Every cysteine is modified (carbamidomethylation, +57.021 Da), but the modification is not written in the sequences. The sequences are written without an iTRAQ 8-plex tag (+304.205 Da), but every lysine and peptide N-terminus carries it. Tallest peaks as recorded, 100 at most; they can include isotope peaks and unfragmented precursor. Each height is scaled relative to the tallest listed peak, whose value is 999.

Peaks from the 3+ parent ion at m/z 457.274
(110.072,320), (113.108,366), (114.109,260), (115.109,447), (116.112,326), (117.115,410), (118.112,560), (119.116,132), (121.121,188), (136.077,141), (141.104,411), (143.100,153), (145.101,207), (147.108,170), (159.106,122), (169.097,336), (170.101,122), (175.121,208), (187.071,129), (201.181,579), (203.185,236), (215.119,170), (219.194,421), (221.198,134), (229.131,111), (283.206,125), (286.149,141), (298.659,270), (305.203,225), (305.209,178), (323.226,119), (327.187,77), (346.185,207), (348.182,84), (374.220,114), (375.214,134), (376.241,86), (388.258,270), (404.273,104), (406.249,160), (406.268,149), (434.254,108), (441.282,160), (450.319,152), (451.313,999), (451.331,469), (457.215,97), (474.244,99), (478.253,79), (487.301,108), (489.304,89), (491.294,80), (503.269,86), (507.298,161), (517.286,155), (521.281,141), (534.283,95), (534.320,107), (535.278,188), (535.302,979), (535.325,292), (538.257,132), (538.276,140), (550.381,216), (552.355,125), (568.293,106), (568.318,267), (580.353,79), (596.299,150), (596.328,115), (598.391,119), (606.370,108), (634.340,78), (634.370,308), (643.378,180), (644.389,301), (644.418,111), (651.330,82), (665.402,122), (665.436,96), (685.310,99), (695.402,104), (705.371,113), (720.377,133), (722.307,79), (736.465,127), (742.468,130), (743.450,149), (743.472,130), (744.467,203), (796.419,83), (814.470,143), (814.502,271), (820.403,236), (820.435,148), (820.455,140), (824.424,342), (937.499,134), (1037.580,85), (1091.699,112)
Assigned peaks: 451.313 y1, 550.381 y2, 665.402 y3, 736.465 y4, 406.268 b1, 535.302 b2, 634.370 b3, 820.435 b5, 517.286 b2-H2O, 507.298 a2, 606.370 a3, 113.108 reporter ion, 114.109 reporter ion, 115.109 reporter ion, 116.112 reporter ion, 117.115 reporter ion, 118.112 reporter ion, 119.116 reporter ion, 121.121 reporter ion
Candidate sequences:
#1 TEVADVK 99%
Elemental formula: C46[13C]14H104N14[15N]2O19
Calculated monoisotopic mass: 1368.8074 Da
Share of listed intensity explained: 32%
Backbone bonds with an ion: 6 of 6
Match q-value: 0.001
Protein: Chlorophyll a-b binding protein, chloroplastic (Ahy_A02g006766, A0A445EAT1)
Position in protein: 112-118
Species: Arachis hypogaea
Neutral mass: 1368.800 Da
Residues whose order the peaks leave open: none

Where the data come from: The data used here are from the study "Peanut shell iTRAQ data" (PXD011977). The sample comes from Arachis hypogaea. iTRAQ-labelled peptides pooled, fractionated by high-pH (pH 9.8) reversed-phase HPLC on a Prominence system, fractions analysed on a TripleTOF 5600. Conditions of this sample: run type: fraction series; material: shell; extract: high-pH reversed-phase peptide fraction; itraq channels: mixed treatment conditions. Proteolytic enzyme: trypsin. Analysis was carried out on TripleTOF 5600.